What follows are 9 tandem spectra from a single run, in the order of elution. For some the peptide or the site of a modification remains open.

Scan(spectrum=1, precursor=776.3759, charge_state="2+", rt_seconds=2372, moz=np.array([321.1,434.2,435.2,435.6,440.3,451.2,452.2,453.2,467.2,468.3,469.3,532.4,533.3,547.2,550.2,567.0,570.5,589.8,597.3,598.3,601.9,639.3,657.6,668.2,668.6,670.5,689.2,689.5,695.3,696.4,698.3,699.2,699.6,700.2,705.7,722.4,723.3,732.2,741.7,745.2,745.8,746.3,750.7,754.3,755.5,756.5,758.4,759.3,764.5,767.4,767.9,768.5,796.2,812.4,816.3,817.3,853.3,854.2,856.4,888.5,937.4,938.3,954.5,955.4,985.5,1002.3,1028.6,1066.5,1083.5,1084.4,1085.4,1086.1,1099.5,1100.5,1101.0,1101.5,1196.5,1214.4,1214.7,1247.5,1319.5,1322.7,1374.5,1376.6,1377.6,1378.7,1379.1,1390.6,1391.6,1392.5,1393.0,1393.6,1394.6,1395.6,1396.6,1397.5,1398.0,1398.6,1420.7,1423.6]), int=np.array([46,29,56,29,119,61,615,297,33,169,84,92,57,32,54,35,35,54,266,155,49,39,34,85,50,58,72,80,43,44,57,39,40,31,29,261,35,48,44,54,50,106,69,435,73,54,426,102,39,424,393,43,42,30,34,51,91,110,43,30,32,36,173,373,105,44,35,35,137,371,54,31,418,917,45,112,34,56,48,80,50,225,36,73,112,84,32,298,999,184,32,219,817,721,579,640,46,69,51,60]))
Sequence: [+304.2071]-YETGTQDNYR with an M+1 precursor
ID confidence: 95%
Peak annotations:
ion	m/z
y2-NH3	321.1
y3-H2O	434.2
y3-NH3	435.2
a1	440.3
y3	452.2
b1	468.3
b2	597.3
y5	695.3
b3	698.3
y7	853.3
b5	856.4
y8-NH3	937.4
y8	954.5
y9-NH3	1066.5
y9	1083.5
b7	1099.5
b8-NH3	1196.5
b9	1376.6

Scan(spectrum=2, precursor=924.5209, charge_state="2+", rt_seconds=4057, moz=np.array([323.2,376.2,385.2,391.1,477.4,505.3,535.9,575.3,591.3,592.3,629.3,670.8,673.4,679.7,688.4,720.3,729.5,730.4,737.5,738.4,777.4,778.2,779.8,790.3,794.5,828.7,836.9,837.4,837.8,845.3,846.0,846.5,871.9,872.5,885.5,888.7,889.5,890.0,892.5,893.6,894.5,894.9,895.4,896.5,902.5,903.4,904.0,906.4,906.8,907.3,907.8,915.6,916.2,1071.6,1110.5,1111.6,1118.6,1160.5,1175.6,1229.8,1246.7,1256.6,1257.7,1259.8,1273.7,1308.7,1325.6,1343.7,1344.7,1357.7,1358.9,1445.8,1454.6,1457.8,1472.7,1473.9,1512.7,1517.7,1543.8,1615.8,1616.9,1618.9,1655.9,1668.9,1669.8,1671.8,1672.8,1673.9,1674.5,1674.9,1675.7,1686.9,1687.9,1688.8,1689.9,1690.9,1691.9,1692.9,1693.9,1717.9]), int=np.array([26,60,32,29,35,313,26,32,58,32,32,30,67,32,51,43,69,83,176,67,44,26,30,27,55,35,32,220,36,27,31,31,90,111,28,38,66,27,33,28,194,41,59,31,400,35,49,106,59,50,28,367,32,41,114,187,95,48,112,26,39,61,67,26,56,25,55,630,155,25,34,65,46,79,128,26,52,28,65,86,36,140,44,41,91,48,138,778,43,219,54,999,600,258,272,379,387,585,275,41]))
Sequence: [+304.2071]-K[+304.2071]GEFWTVTDR with an M+1 precursor
ID confidence: 85%
Peak annotations:
ion	m/z
y3	391.1
y5	591.3
b1	737.5
b1 13C	738.4
b2	794.5
b3-NH3 or y7-H2O	906.4
y9	1110.5
b5	1256.6
b6	1357.7
b9-NH3	1655.9
b9	1672.8

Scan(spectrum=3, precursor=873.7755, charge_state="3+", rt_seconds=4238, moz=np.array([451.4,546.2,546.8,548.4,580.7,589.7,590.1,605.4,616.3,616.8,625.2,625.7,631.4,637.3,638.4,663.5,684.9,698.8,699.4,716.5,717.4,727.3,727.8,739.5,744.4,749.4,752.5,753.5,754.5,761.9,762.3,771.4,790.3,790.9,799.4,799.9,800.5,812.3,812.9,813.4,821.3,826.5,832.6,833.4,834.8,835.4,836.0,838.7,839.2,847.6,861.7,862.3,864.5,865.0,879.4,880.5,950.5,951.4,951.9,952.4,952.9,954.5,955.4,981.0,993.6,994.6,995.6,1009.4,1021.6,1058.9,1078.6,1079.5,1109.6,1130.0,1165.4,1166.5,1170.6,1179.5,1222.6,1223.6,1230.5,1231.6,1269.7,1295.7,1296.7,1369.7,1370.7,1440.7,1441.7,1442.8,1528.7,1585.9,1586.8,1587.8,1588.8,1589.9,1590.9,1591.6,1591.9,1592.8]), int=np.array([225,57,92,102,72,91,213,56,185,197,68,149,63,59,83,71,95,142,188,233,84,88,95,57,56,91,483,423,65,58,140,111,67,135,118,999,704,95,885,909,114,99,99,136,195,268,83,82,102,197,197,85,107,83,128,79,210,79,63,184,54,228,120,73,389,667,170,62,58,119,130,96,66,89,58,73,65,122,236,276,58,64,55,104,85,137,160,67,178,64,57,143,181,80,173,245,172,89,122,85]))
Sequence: [+304.2071]-WTAYQHSAFGSGAAYGGVAAVSR with an M+1 precursor
ID confidence: 90%
Also possible: [+304.2071]-WTAYQ[+0.9840]HSAFGSGAAYGGVAAVSR, 5%
Peak annotations (best match):
ion	m/z
b7 2+	590.1
b8 2+	625.7
b3	663.5
y8	716.5
y8 13C	717.4
b10 2+	727.3
b11-H2O 2+	761.9
b12 2+	799.4
b4	826.5
y18 2+	833.4
b13 2+	835.4
y9	879.4
y9 13C	880.5
y10	950.5
y10 13C	951.4
b15 2+	952.4
b5	954.5
b5 13C	955.4
y11	1021.6
b18 2+	1058.9
y12	1078.6
y12 13C	1079.5
b20 2+	1130.0
y13	1165.4
b21 2+	1179.5
y14 or b22 2+	1222.6
b8-H2O	1231.6
y15	1369.7
y16	1440.7

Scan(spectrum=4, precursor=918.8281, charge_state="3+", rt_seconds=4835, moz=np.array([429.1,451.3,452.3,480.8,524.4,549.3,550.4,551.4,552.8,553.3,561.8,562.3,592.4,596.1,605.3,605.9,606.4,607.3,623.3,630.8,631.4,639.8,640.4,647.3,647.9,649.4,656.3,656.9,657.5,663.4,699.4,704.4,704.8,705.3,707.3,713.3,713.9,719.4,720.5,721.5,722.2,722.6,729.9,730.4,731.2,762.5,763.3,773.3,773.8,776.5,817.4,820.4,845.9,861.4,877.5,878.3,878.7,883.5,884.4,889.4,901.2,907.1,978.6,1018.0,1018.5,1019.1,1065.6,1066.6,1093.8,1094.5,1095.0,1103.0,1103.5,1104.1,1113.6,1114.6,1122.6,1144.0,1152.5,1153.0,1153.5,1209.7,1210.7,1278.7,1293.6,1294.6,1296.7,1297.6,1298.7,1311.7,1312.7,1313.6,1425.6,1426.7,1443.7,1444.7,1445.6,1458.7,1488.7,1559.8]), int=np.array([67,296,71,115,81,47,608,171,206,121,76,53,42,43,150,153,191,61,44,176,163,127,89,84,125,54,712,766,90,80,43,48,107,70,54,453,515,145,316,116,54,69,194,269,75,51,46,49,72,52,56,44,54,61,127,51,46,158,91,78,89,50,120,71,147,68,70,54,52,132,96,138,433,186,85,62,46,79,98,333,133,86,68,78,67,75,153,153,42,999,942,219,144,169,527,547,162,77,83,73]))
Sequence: [+304.2071]-TTVLGTTSGSSFPTN[+0.9840]DYGIVK[+304.2071]
ID confidence: 95%
Peak annotations:
ion	m/z
y1	451.3
y1 13C	452.3
y2	550.4
y2 13C	551.4
b10 2+	605.3
b3	606.4
b3 13C	607.3
b11-H2O 2+	639.8
y9 2+	656.9
y3	663.4
b12-H2O 2+	713.3
b4	719.4
y4	720.5
y4 13C	721.5
y10 2+	730.4
y11 2+	773.3
b5	776.5
b6	877.5
b6 13C	878.3
y5	883.5
y5 13C	884.4
b7	978.6
b17 2+	1018.0
b8	1065.6
b8 13C	1066.6
b19 2+	1103.5
y7	1113.6
y7 13C	1114.6
b9	1122.6
b20 2+	1153.0
b10	1209.7
b10 13C	1210.7
b11-H2O	1278.7
y9-H2O	1293.6
y9-NH3	1294.6
b11	1296.7
b11 13C	1297.6
y9	1311.7
y9 13C	1312.7
b12	1443.7
b12 13C	1444.7
y10	1458.7

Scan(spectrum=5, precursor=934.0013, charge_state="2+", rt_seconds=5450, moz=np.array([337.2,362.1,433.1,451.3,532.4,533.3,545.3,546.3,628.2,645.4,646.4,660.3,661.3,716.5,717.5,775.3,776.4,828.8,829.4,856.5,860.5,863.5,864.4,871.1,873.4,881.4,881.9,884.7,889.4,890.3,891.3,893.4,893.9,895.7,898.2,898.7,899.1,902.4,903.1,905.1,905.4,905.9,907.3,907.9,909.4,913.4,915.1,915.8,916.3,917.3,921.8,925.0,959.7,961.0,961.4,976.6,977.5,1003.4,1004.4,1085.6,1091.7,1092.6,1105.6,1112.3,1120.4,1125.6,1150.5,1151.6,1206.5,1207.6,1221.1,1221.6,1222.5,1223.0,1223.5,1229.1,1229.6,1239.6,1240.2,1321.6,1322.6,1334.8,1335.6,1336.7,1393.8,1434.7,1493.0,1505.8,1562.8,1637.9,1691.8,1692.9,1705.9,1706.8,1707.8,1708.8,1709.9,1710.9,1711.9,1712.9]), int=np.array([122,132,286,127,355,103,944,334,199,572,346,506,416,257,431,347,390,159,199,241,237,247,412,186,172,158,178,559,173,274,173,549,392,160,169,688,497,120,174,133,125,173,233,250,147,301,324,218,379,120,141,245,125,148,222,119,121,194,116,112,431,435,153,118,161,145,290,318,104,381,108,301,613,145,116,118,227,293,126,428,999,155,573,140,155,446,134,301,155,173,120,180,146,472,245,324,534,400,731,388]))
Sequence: [+304.2071]-GAVIAFLDDDAVAER with an M+1 precursor
ID confidence: 99%
Peak annotations:
ion	m/z
b1	362.1
b2	433.1
b3	532.4
b3 13C	533.3
y5	545.3
y5 13C	546.3
b4	645.4
y6	660.3
b5	716.5
y13 2+	717.5
y7	775.3
b6	863.5
y8-NH3	873.4
y8	890.3
y8 13C	891.3
b7	976.6
y9	1003.4
y9 13C	1004.4
b8	1091.7
y10	1150.5
b9	1206.5
y11	1221.6
b10	1321.6
y12	1334.8
b13	1562.8
b14	1691.8

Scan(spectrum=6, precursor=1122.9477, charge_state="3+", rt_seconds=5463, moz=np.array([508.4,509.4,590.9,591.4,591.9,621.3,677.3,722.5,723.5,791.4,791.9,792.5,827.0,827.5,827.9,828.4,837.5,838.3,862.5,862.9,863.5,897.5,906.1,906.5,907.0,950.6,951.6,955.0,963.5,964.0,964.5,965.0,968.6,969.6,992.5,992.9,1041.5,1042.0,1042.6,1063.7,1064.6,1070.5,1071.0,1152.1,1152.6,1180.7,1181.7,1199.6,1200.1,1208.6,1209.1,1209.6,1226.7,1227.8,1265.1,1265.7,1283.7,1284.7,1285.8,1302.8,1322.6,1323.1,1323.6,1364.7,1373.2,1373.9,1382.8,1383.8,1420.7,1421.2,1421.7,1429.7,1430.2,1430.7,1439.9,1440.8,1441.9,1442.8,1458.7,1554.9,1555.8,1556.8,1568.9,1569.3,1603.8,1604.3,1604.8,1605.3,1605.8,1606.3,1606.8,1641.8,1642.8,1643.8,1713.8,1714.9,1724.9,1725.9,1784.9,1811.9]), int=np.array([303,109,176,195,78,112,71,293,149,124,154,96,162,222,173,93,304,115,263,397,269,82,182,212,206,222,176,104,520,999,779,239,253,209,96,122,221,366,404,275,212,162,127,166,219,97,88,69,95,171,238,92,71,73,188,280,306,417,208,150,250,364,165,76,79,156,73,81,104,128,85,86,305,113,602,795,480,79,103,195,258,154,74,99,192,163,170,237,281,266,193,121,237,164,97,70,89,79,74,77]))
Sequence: [+304.2071]-C[+57.0215]AK[+304.2071]PDTATQAASN[+0.9840]GVGYLLDTLGK[+304.2071] with an M+2 precursor
ID confidence: 85%
Peak annotations:
ion	m/z
y2	508.4
y2 13C	509.4
b5 2+	590.9
y3	621.3
y4	722.5
y4 13C	723.5
b9 2+	791.4
b10 2+	827.0
y5	837.5
y5 13C	838.3
b11 2+	862.9
b12 2+	906.1
y6	950.6
b13 2+	964.0
b3	968.6
b14 2+	992.5
b15 2+	1042.0
y18 2+	1042.6
y7	1063.7
y7 13C	1064.6
b17 2+	1152.1
b5	1180.7
b5 13C	1181.7
y8	1226.7
y9	1283.7
b21 2+	1373.2
y10	1382.8
b22 2+	1429.7
y11	1439.9
y12	1554.9
y13	1641.8

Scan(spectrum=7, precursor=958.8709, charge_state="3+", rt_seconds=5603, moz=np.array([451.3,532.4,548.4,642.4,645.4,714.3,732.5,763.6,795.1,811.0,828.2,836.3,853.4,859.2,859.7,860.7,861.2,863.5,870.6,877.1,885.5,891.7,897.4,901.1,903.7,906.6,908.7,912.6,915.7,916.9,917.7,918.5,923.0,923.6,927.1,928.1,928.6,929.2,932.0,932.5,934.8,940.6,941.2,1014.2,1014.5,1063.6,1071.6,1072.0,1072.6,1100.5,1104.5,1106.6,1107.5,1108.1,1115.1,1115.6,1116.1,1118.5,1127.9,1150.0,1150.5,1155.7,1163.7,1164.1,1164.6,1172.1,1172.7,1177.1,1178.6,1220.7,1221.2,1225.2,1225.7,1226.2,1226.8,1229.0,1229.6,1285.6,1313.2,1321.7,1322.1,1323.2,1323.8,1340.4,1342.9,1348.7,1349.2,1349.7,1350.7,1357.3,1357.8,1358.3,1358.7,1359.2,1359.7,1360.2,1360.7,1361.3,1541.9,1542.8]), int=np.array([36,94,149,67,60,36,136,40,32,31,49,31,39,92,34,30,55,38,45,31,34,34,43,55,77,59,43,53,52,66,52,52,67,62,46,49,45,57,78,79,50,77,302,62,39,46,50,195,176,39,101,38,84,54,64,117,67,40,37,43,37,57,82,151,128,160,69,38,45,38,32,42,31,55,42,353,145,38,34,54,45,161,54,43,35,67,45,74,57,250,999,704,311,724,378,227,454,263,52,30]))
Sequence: [+304.2071]-LNISPAYLRPGFAFGGSC[+57.0215]LPK[+304.2071] with an M+1 precursor
ID confidence: 50%
Peak annotations:
ion	m/z
y1	451.3
b2	532.4
y2	548.4
b3	645.4
b4	732.5
y5	908.7
b7	1063.6
y17 2+	1072.0
b18 2+	1107.5
y18 2+	1115.1
b19 2+	1164.1
y20 2+	1229.0
y12	1541.9
y12 13C	1542.8

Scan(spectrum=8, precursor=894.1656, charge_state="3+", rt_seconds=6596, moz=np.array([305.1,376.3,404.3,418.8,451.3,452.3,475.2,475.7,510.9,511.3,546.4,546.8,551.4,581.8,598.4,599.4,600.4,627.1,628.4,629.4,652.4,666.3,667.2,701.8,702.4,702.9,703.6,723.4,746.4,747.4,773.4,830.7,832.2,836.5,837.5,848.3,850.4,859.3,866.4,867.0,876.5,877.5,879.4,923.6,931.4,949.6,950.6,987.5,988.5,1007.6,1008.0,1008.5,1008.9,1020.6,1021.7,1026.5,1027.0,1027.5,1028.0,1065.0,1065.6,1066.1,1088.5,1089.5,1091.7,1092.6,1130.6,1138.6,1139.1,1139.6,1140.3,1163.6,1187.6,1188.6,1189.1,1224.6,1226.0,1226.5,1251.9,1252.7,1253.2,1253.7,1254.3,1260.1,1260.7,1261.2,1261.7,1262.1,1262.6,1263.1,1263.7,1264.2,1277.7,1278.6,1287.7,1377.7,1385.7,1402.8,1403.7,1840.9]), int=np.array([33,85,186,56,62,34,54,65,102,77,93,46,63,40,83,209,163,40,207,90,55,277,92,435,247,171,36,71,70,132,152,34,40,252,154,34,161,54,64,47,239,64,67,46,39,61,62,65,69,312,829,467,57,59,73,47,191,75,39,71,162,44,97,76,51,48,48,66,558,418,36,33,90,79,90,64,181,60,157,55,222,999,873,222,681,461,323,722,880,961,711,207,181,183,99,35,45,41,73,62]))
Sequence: [+304.2071]-VFDGLLAAADVVVTGYRPGALDR with an M+1 precursor
ID confidence: 99%
Peak annotations:
ion	m/z
a1	376.3
b1	404.3
b7 2+	510.9
b8 2+	546.4
b2	551.4
y6	628.4
y6 13C	629.4
y12 2+	652.4
b3	666.3
b3 13C	667.2
y13 2+	701.8
b4	723.4
b5	836.5
b5 13C	837.5
b15 2+	867.0
b6	949.6
y9-NH3	987.5
y20 2+	1008.0
b7	1020.6
b17 2+	1027.0
y21 2+	1065.0
y10-NH3	1088.5
y10-NH3 13C	1089.5
b8	1091.7
y22 2+	1138.6
y11-NH3 or b21-NH3 2+	1187.6
b22 2+	1253.7
b10	1277.7
b10 13C	1278.6
y13	1402.8

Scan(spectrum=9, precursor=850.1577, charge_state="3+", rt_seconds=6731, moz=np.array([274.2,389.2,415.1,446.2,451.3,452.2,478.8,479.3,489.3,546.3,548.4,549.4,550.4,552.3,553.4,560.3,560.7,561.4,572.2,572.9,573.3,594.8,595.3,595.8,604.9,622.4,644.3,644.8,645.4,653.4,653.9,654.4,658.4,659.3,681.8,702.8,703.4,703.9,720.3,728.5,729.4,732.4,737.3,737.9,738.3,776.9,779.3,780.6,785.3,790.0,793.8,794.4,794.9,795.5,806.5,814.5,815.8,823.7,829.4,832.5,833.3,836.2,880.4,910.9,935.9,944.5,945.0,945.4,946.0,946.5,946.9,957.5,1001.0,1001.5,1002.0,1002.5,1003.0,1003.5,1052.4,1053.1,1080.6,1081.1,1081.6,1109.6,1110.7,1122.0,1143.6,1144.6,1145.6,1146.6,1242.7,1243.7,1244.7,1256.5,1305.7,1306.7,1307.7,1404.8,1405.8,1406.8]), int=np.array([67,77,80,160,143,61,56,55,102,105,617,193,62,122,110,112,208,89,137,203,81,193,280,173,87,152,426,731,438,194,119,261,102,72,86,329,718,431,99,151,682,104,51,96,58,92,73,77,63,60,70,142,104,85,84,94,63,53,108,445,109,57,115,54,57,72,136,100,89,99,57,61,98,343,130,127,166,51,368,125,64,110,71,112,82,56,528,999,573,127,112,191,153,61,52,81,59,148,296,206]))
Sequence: [+304.2071]-ALPLEQYSVVPGFLALVGDVR with an M+1 precursor
ID confidence: 65%
Also possible: [+304.2071]-ALPLEQ[+0.9840]YSVVPGFLALVGDVR, 15%
Peak annotations (best match):
ion	m/z
y2	274.2
y3	389.2
y4	446.2
b2	489.3
y11 2+	572.2
y12 2+	622.4
y6	658.4
b10 2+	702.8
y7	729.4
b15 2+	945.4
b16 2+	1002.0
y11	1143.6
y12	1242.7
b9	1305.7
b10	1404.8

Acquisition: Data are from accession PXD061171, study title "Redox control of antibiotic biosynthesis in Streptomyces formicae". The analysed material came from Streptomyces formicae. Sample details: material: whole-cell biomass; medium: SFM agar; time: 5 days growth. The digest was prepared with trypsin. Setup: Orbitrap Eclipse, CID. Fragment tolerance: 0.5 m/z.